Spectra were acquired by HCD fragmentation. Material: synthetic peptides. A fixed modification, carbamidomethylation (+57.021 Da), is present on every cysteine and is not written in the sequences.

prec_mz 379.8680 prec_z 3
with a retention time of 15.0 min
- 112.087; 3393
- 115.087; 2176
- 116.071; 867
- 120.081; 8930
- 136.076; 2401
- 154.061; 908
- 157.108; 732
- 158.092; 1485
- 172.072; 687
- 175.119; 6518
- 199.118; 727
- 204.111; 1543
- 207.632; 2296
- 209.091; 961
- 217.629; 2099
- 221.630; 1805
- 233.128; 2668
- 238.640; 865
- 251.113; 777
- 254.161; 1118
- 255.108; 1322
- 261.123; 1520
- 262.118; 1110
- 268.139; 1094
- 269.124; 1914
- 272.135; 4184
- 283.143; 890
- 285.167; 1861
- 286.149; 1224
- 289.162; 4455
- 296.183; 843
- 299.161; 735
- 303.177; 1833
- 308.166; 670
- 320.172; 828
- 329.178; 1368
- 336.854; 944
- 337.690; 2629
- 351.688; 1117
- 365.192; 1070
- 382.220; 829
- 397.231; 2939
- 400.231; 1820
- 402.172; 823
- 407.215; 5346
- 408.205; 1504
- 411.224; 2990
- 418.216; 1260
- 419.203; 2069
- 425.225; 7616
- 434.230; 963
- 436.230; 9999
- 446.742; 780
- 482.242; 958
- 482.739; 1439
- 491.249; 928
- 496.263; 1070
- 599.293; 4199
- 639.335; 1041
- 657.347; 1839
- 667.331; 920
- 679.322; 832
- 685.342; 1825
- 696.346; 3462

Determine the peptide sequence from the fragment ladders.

Neutral mass 1136.582 Da (precursor m/z 379.8680, 3+).

Start at 19.018 (water plus a proton) and follow the y series from the C-terminus:
y1 175.119: +156.101 = R
y2 289.162: +114.043 = N
y3 436.230: +147.068 = F
y4 599.293: +163.063 = Y
y5 696.346: +97.053 = P
Difference between MH+ and the last y ion: 441.24 = an unassigned stretch

Together the steps give [441.24]PYFNR, with each open stretch written as its mass.

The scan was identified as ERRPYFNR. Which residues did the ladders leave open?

Gap 441.24 -> ERR (441.245)
Total: 1136.584 Da calculated, 1136.582 Da from the precursor.

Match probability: 99%
Assigned peaks: [(175.119, "y1"), (289.162, "y2"), (436.230, "y3"), (599.293, "y4"), (696.346, "y5"), (336.854, "y7(3+)"), (286.149, "b2"), (221.630, "b3(2+)"), (351.688, "b5(2+)"), (425.225, "b6(2+)"), (482.242, "b7(2+)"), (157.108, "y1-18"), (158.092, "y1-17"), (272.135, "y2-17"), (419.203, "y3-17"), (679.322, "y5-17"), (418.216, "y6-17(2+)"), (496.263, "y7-17(2+)"), (268.139, "b2-18"), (269.124, "b2-17"), (685.342, "b5-17"), (233.128, "int. PY-28"), (254.161, "int. RP"), (261.123, "int. PY"), (262.118, "int. FN"), (112.087, "imm. R-17"), (120.081, "imm. F"), (136.076, "imm. Y")]